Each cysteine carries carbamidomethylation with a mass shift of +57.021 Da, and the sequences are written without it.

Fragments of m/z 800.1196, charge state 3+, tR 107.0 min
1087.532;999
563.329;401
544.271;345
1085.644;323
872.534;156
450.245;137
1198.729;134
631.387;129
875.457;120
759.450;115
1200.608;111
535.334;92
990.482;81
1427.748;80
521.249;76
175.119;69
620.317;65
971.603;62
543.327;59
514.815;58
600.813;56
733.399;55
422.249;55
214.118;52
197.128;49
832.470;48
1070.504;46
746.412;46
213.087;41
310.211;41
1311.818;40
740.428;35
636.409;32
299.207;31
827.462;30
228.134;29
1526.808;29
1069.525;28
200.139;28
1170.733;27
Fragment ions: 175.119 (y1), 197.128 (internal PV), 200.139 (y3-NH3++), 213.087 (internal PD), 214.118 (internal VGG), 228.134 (internal GGI), 310.211 (internal IPV), 422.249 (a5), 450.245 (b5), 514.815 (b11++), 535.334 (a6), 543.327 (b12++), 544.271 (y9++), 563.329 (b6), 600.813 (y10++), 631.387 (y5), 746.412 (y6), 759.450 (b8), 872.534 (b9), 875.457 (y7), 971.603 (b10), 990.482 (y8), 1069.525 (y9-H2O), 1070.504 (y9-NH3), 1085.644 (b12), 1087.532 (y9), 1170.733 (a13), 1198.729 (b13), 1311.818 (b14), 1427.748 (y13), 1526.808 (y14)
Putative IDs:
#1 AGLAHIPVIVGGIIPDEDSQKLR | 99%
Mods: none
Calculated mass: 2397.3380 Da
Precursor mass error: -0.4 ppm
Backbone bonds with an ion: 14 of 22
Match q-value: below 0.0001
From protein: Methylmalonyl-CoA mutase (SPO0368, Q5LXF8)
Protein's organism: Ruegeria pomeroyi
Precursor neutral mass: 2397.337 Da
Order not fixed by the main ion series: A1-H5, P7-V8, S19-L22

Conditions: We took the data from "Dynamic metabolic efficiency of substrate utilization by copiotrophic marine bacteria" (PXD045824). Organisms in this study: Alteromonas macleodii and Ruegeria pomeroyi DSS-3. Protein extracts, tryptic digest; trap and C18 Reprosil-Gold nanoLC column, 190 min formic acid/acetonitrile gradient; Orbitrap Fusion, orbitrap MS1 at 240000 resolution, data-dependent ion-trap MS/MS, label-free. Experimental condition: strain: DSS-3; material: cells; medium: acetate. Protease: trypsin. Instrument = Orbitrap Fusion.